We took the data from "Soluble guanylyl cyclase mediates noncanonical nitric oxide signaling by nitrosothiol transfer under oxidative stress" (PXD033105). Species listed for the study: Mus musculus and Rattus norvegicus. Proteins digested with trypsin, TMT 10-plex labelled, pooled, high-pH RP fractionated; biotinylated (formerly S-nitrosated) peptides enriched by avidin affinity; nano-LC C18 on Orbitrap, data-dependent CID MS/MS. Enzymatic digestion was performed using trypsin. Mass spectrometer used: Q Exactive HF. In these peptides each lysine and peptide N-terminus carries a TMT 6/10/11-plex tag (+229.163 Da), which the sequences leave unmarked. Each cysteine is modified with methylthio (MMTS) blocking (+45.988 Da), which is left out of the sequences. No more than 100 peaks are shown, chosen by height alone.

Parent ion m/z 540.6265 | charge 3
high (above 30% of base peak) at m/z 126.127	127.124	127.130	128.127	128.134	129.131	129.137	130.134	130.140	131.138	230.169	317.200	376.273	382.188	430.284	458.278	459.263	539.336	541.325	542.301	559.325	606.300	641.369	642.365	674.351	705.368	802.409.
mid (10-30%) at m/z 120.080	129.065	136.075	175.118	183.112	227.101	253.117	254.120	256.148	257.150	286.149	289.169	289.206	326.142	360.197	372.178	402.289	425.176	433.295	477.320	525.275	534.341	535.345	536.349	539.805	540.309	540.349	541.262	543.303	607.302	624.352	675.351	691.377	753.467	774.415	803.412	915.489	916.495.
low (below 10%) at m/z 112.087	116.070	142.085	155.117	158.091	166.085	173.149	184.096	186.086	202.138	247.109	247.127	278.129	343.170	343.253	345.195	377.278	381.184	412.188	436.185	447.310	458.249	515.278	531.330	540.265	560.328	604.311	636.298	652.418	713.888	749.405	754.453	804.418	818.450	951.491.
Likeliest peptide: SLEDQLVM(+15.99)VGQR - very likely, 90%
Modifications: oxidation on M8 | Elemental formula: C65[13C]4H119N18[15N]O23S | Calculated mass: 1618.8551 Da | Explained intensity: 63% | Neutral mass: 1618.858 Da
Assignments: imm R-NH3 at 112.09, reporter at 126.13, reporter at 127.12, reporter at 127.13, reporter at 128.13, reporter at 128.13, reporter at 129.13, reporter at 129.14, reporter at 130.13, reporter at 130.14, reporter at 131.14, y1-NH3 at 158.09, y1 at 175.12, cleaved tag at 230.17, y2-NH3 at 286.15, a1 at 289.21, b1 at 317.20, y3-NH3 at 343.17, y3 at 360.20, a2 at 402.29, b2 at 430.28, y4 at 459.26, a3 at 531.33, y5-CH4SO at 542.30, y5-CH4SO+i at 543.30, b3 at 559.33, b3+i at 560.33, y5 at 606.30, y5+i at 607.30, y6-CH4SO at 641.37, b4 at 674.35, b4+i at 675.35, y6 at 705.37, y7-CH4SO at 754.45, a5 at 774.42, b5 at 802.41, b5+i at 803.41, b5+2i at 804.42, y7 at 818.45, b6 at 915.49, b6+i at 916.50